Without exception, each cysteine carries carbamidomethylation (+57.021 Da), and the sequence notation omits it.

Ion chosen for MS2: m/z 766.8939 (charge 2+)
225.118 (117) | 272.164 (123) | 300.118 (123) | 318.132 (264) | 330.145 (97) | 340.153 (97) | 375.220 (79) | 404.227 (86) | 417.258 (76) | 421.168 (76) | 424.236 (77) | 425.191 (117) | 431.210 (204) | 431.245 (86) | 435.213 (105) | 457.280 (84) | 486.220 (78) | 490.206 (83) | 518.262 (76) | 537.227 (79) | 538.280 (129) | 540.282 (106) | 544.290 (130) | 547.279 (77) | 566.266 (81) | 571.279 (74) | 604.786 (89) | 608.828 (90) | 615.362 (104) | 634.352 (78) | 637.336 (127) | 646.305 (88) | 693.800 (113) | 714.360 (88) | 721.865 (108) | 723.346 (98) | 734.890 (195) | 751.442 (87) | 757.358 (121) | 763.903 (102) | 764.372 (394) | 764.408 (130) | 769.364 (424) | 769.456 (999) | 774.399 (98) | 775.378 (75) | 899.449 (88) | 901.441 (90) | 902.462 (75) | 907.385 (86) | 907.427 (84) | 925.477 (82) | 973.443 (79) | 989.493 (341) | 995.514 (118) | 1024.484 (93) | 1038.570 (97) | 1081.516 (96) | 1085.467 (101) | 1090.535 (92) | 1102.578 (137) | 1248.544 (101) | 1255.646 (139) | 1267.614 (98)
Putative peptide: TTDLISQHVIM(+15.99)MK
Confidence: 0.85
Alternative assignments: TTDLISQHVIMM(+15.99)K [0.15]
Too few site-determining ions to place the modification firmly.
Order not shown by the fragments: T1-D3, M12-K13
What each peak is for the first candidate:
- b3-H2O, 300.118
- b3, 318.132
- y3, 425.191
- b4, 431.210
- y4, 538.280
- b5, 544.290
- y5, 637.336
- y6, 774.399
- y7, 902.462
- y8, 989.493
- b9, 995.514
- y9, 1102.578
- b11, 1255.646

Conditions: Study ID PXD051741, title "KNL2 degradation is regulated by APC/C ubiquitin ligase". The specimen is from Arabidopsis thaliana. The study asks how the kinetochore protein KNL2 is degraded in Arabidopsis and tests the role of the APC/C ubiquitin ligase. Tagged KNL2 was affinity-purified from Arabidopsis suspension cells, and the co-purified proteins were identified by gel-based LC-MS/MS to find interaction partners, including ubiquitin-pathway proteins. Protease: trypsin. Instrument | maXis.